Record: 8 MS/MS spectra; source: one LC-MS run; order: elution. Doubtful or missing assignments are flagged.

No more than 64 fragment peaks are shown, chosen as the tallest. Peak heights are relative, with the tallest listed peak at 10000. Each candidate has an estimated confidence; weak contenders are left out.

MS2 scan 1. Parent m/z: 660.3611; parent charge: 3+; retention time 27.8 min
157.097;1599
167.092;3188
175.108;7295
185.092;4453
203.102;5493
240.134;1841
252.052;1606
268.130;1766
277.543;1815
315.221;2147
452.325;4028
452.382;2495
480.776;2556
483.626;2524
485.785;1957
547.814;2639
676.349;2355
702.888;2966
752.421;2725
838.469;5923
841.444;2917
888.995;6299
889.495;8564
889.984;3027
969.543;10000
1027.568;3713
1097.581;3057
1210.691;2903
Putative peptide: TTTTAVH(cam)IQPAQEQIRK
Confidence in the match: weak
Annotation: 969.54 (y8); 1210.69 (y10); 702.89 (y11^2+); 752.42 (y12^2+); 838.47 (y14^2+); 889.00 (y15^2+); 203.10 (b2); 185.09 (b2-H2O); 175.11 (a2); 889.50 (y15^2+ 13C)

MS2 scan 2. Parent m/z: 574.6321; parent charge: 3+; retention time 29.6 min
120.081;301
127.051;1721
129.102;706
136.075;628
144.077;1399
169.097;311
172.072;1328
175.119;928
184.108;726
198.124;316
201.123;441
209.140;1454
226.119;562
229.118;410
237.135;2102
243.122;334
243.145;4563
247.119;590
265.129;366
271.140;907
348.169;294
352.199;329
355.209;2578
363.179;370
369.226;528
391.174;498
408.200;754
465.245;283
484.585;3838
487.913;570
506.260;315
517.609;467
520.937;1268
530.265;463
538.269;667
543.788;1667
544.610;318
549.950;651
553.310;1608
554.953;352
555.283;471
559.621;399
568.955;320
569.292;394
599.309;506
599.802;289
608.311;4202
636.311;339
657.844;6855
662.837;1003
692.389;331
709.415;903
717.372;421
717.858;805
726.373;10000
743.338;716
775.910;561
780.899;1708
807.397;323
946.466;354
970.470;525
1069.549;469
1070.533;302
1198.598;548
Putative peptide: (cam)-NVHVEVYDRPSPPR
Confidence in the match: strong
Annotation: 175.12 (y1); 369.23 (y3); 553.31 (y5); 709.42 (y6); 355.21 (y6^2+); 543.79 (y9^2+); 608.31 (y10^2+); 657.84 (y11^2+); 726.37 (y12^2+); 484.59 (y12^3+); 775.91 (y13^2+); 517.61 (y13^3+); 172.07 (b1); 271.14 (b2); 408.20 (b3); 636.31 (b5); 352.20 (y3-NH3); 692.39 (y6-NH3); 970.47 (y8-NH3); 1069.55 (y9-NH3); 599.31 (y10-H2O^2+); 599.80 (y10-NH3^2+); 717.86 (y12-NH3^2+); 391.17 (b3-NH3); 717.37 (b6-H2O); 144.08 (a1); 243.15 (a2); 568.96 (parent-NH3^3+); 201.12 (int VE-CO); 209.14 (int VH-CO); 229.12 (int VE); 237.14 (int VH); 465.25 (int VHVE); 136.08 (immonium Y); 569.29 (parent-NH3^3+ 13C)

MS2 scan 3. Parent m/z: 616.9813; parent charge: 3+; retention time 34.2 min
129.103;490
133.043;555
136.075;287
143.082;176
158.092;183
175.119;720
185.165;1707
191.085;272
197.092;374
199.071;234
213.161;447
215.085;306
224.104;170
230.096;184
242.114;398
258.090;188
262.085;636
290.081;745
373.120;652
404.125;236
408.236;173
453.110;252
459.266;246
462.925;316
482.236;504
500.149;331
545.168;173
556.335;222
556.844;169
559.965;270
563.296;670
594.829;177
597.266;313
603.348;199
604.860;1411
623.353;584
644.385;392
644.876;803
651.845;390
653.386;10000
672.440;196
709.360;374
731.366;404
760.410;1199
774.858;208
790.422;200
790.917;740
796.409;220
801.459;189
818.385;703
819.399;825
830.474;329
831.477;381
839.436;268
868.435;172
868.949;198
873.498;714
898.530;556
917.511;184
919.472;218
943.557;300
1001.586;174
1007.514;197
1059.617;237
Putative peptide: LVSMDDEGKIHSITFR isolated at M+1
Confidence in the match: strong
Annotation: 175.12 (y1); 623.35 (y5); 760.41 (y6); 873.50 (y7); 1001.59 (y8); 651.85 (y11^2+); 709.36 (y12^2+); 213.16 (b2); 158.09 (y1-NH3); 185.17 (a2)

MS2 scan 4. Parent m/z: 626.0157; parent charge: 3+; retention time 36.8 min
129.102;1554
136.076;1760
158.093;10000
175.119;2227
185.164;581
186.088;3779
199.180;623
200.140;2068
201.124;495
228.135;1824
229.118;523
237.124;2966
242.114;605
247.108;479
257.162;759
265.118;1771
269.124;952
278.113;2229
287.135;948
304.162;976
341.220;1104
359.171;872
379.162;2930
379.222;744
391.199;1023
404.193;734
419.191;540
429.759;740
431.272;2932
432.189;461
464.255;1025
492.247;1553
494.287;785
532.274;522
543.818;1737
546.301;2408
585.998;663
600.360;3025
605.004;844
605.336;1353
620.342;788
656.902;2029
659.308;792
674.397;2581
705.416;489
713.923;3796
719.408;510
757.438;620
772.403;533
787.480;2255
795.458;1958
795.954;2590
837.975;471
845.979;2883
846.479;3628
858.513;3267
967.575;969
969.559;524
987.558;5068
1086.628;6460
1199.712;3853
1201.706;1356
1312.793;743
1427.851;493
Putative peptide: (cam)-GATYNIIVEALKDQKR
Confidence in the match: moderate
Annotation: 175.12 (y1); 431.27 (y3); 546.30 (y4); 674.40 (y5); 787.48 (y6); 858.51 (y7); 429.76 (y7^2+); 987.56 (y8); 494.29 (y8^2+); 1086.63 (y9); 543.82 (y9^2+); 1199.71 (y10); 600.36 (y10^2+); 1312.79 (y11); 656.90 (y11^2+); 713.92 (y12^2+); 795.46 (y13^2+); 845.98 (y14^2+); 186.09 (b2); 287.14 (b3); 705.42 (y12-NH3^2+); 269.12 (b3-H2O); 432.19 (b4-H2O); 772.40 (b7-H2O); 158.09 (a2); 620.34 (parent-NH3^3+); 200.14 (int NI-CO); 201.12 (int VE-CO); 228.14 (int NI); 229.12 (int VE); 237.12 (int TY-CO); 247.11 (int TY-H2O); 257.16 (int QK); 265.12 (int TY); 278.11 (int YN); 341.22 (int NII); 379.16 (int TYN); 391.20 (int YNI); 492.25 (int TYNI); 136.08 (immonium Y); 795.95 (y13^2+ 13C); 846.48 (y14^2+ 13C)

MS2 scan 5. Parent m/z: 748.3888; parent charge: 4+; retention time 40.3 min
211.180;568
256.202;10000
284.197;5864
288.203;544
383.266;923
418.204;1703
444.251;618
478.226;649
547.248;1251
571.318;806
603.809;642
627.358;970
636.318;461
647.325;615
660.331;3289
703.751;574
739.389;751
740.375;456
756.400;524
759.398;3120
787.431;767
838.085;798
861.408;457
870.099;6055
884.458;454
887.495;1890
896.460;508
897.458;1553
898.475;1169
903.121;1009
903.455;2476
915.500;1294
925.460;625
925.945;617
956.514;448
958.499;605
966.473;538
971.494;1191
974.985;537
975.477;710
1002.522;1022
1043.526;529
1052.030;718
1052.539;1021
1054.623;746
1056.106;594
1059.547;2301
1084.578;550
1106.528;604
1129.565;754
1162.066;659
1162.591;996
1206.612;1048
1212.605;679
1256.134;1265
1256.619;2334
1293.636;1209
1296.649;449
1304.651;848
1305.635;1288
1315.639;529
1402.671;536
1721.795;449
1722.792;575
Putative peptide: (cam)-ILVPSTGYPRPTATWSFGDKVLEAGDR
Confidence in the match: moderate
Annotation: 418.20 (y4); 547.25 (y5); 660.33 (y6); 759.40 (y7); 887.50 (y8); 444.25 (y8^2+); 1002.52 (y9); 1059.55 (y10); 1206.61 (y11); 603.81 (y11^2+); 1293.64 (y12); 647.33 (y12^2+); 740.38 (y13^2+); 925.46 (y17^2+); 1052.03 (y19^2+); 1162.07 (y21^2+); 1212.61 (y22^2+); 1256.13 (y23^2+); 1304.65 (y24^2+); 870.10 (y24^3+); 903.12 (y25^3+); 284.20 (b2); 383.27 (b3); 571.32 (b10^2+); 1052.54 (b19^2+); 884.46 (b16-NH3^2+); 1043.53 (b19-H2O^2+); 256.20 (a2); 903.46 (y25^3+ 13C)

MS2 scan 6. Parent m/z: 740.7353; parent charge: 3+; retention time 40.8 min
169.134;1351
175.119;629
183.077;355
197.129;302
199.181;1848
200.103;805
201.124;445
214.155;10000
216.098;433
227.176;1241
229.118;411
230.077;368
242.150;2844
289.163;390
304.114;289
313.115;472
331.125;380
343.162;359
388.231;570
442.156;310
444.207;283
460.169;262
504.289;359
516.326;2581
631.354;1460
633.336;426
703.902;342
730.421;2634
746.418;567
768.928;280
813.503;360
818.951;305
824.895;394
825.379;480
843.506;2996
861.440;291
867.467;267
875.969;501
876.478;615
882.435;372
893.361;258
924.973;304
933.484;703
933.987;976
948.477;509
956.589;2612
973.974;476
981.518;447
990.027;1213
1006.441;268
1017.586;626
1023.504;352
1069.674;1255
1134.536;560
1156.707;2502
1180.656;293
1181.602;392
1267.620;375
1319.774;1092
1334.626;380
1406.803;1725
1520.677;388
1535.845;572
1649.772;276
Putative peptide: (cam)-AIIDNTESYSLLIVDKVNR
Confidence in the match: moderate
Annotation: 175.12 (y1); 289.16 (y2); 388.23 (y3); 516.33 (y4); 631.35 (y5); 730.42 (y6); 843.51 (y7); 956.59 (y8); 1069.67 (y9); 1156.71 (y10); 1319.77 (y11); 1406.80 (y12); 703.90 (y12^2+); 1535.85 (y13); 818.95 (y14^2+); 875.97 (y15^2+); 933.48 (y16^2+); 990.03 (y17^2+); 242.15 (b2); 924.97 (y16-NH3^2+); 981.52 (y17-NH3^2+); 214.16 (a2); 199.18 (int II-CO); 201.12 (int SL); 216.10 (int NT); 227.18 (int II); 229.12 (int ID); 230.08 (int DN); 313.12 (int DNT-H2O); 331.13 (int DNT); 343.16 (int IDN); 444.21 (int IDNT); 460.17 (int DNTE); 876.48 (y15^2+ 13C); 933.99 (y16^2+ 13C)

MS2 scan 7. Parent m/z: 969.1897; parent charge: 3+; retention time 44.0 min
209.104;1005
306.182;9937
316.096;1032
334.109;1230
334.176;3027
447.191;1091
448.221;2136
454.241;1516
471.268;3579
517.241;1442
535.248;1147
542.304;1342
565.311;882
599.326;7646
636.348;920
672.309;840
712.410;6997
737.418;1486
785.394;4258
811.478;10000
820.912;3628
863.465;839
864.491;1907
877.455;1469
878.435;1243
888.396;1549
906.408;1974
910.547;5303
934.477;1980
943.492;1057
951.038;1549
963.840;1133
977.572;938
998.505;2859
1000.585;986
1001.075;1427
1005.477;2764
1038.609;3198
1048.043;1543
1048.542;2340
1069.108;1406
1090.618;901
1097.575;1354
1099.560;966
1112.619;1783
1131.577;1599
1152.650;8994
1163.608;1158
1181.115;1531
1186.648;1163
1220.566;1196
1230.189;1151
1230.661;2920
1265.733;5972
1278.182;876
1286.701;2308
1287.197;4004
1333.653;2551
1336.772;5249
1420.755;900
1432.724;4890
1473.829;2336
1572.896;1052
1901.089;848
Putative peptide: (cam)-YLNSFSHVGTGIVHAINQVVLGAPAGAR
Confidence in the match: weak
Annotation: 471.27 (y5); 542.30 (y6); 599.33 (y7); 712.41 (y8); 811.48 (y9); 910.55 (y10); 1038.61 (y11); 1152.65 (y12); 1265.73 (y13); 1336.77 (y14); 1473.83 (y15); 737.42 (y15^2+); 1572.90 (y16); 1901.09 (y20); 951.04 (y20^2+); 1069.11 (y22^2+); 1112.62 (y23^2+); 1286.70 (y26^2+); 334.18 (b2); 448.22 (b3); 535.25 (b4); 906.41 (b7); 1005.48 (b8); 1220.57 (b11); 1333.65 (b12); 1432.72 (b13); 785.39 (b14^2+); 820.91 (b15^2+); 877.46 (b16^2+); 934.48 (b17^2+); 998.51 (b18^2+); 1048.04 (b19^2+); 1097.58 (b20^2+); 454.24 (y5-NH3); 1278.18 (y26-NH3^2+); 517.24 (b4-H2O); 888.40 (b7-H2O); 306.18 (a2); 209.10 (int HA); 1048.54 (b19^2+ 13C); 1287.20 (y26^2+ 13C)

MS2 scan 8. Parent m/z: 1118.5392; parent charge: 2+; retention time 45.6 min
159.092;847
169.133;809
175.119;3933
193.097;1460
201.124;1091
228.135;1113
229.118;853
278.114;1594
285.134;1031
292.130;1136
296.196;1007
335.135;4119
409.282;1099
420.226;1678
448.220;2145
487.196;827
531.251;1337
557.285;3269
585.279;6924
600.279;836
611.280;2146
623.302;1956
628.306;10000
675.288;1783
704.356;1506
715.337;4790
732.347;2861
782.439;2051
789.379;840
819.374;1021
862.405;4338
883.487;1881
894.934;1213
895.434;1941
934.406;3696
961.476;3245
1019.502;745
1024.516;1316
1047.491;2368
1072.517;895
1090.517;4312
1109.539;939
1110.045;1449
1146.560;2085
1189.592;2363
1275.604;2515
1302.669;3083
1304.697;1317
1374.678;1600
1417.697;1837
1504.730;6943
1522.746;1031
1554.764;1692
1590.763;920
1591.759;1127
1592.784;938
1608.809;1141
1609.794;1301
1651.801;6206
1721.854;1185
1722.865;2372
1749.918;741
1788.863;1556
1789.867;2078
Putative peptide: (cam)-YGGLHFSDLVEVFSPPGSDR
Confidence in the match: moderate
Annotation: 175.12 (y1); 531.25 (y5); 628.31 (y6); 715.34 (y7); 862.41 (y8); 961.48 (y9); 1090.52 (y10); 1189.59 (y11); 1302.67 (y12); 1417.70 (y13); 1504.73 (y14); 1651.80 (y15); 1788.86 (y16); 894.93 (y16^2+); 278.11 (b2); 335.14 (b3); 448.22 (b4); 585.28 (b5); 732.35 (b6); 819.37 (b7); 934.41 (b8); 1047.49 (b9); 1146.56 (b10); 1275.60 (b11); 1374.68 (b12); 611.28 (y6-NH3); 1590.76 (b14-H2O); 193.10 (a1); 420.23 (a4); 557.29 (a5); 704.36 (a6); 1019.50 (a9); 1109.54 (parent-H2O^2+); 201.12 (int DL-CO); 228.14 (int GGL); 229.12 (int DL); 285.13 (int HF); 487.20 (int HFSD); 895.43 (y16^2+ 13C); 1110.05 (parent-H2O^2+ 13C); 1591.76 (b14-H2O 13C); 1789.87 (y16 13C)

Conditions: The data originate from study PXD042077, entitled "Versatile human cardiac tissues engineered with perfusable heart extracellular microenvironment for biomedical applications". Sample species: Sus scrofa domesticus. Sample details: material: decellularized heart extracellular matrix hydrogel. The protease used was trypsin. Fragment spectra were generated by HCD and measured on Q Exactive HF.